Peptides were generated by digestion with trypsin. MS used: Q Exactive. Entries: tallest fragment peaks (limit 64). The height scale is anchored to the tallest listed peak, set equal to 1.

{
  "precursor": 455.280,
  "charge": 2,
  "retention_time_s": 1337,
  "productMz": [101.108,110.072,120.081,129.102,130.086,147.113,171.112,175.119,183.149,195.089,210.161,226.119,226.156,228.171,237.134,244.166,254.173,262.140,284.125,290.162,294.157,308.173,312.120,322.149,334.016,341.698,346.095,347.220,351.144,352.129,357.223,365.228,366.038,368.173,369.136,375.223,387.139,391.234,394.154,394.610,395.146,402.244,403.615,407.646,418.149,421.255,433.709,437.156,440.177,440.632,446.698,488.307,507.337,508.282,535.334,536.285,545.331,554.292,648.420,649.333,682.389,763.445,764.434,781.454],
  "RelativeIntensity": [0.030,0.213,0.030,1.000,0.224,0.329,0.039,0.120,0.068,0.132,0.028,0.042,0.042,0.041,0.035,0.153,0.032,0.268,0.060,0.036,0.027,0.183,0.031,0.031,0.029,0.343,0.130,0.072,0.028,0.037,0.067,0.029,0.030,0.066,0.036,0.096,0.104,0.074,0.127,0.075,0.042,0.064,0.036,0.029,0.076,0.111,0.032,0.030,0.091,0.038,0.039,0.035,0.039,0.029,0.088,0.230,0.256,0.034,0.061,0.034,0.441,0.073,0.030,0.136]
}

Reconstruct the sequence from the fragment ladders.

Precursor m/z = 455.280, charge = 2+, neutral mass = 908.545 Da.

y series, C-terminal residue first, counted from water plus a proton (19.018):
y1 147.113: +128.095 = K
y2 262.140: +115.027 = D
y3 375.223: +113.083 = L/I
y5 545.331: +170.108 = possibly A + V, or G + L/I (order not shown)
y6 682.389: +137.058 = H
y7 781.454: +99.065 = V
Spacing between the final y ion and MH+: 128.10 = K

b ions: N-terminus first, starting mass one proton (1.007):
b2 228.171: +227.164 = possibly K + V (order not shown)
b3 365.228: +137.057 = H
b5 535.334: +170.106 = possibly A + V, or G + L/I (order not shown)
b6 648.420: +113.086 = L/I
b7 763.445: +115.025 = D
Step from the last b ion to MH+ less water: 128.10 = K

Together the steps give KVH<170.106>LDK, with each open stretch written as its mass. Any L could be I.

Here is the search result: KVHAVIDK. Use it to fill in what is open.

170.106: AV, 170.106 by calculation
Its calculated mass is 908.544 Da, and the precursor gives 908.545.

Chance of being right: 99%
Peak identities: 101.108 a1, 110.072 H immonium, 129.102 y1-H2O, 130.086 y1-NH3, 147.113 y1, 171.112 internal AV, 210.161 b2-H2O, 228.171 b2, 237.134 internal VH, 262.140 y2, 308.173 internal VHA, 341.698 y6^2, 347.220 b3-H2O, 365.228 b3, 375.223 y3, 391.234 y7^2, 421.255 internal HAVI, 507.337 a5, 535.334 b5, 545.331 y5, 648.420 b6, 682.389 y6, 763.445 b7, 764.434 y7-NH3, 781.454 y7